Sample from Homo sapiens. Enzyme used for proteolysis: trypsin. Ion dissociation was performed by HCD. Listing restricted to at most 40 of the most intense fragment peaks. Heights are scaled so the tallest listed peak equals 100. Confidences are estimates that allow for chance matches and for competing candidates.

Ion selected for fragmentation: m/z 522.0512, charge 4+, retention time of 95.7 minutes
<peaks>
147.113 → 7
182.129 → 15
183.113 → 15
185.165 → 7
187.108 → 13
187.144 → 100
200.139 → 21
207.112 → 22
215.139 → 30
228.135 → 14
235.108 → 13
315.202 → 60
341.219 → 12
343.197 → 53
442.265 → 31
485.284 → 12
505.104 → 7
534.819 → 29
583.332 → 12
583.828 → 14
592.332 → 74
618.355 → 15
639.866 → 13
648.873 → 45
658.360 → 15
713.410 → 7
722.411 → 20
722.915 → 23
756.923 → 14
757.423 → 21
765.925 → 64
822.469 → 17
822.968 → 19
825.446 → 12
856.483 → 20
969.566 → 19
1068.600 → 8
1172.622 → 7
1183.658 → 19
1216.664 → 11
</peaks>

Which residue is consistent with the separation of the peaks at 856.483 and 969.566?
Here the gap is 113.083, a match for leucine or isoleucine (L/I) with its residue mass of 113.084.

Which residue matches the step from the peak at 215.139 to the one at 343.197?
gap=128.058; residue=glutamine (Q); residue mass=128.059

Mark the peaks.
147.113 [y1 +K], 315.202 [y3 +PA], 856.483 [y7], 969.566 [y8 +L], 485.284 [y8++], 534.819 [y9++ +V], 1183.658 [y10 +D], 592.332 [y10++], 648.873 [y11++ +I], 722.411 [y12++ +F], 765.925 [y13++ +S], 822.469 [y14++ +I], 215.139 [b2 +TL], 343.197 [b3 +Q], 442.265 [b4 +V], 200.139 [y2-H2O], 583.332 [y10-H2O++], 639.866 [y11-H2O++], 713.410 [y12-H2O++], 756.923 [y13-H2O++], 187.144 [a2], 207.112 [int SF-CO], 228.135 [int QV], 235.108 [int SF], 341.219 [int LQV], 583.828 [y10-H2O++ M+1], 722.915 [y12++ M+1], 757.423 [y13-H2O++ M+1], 822.968 [y14++ M+1]

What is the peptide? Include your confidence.
TLQVISFIDVLFRHTPAK
Est. probability: 99%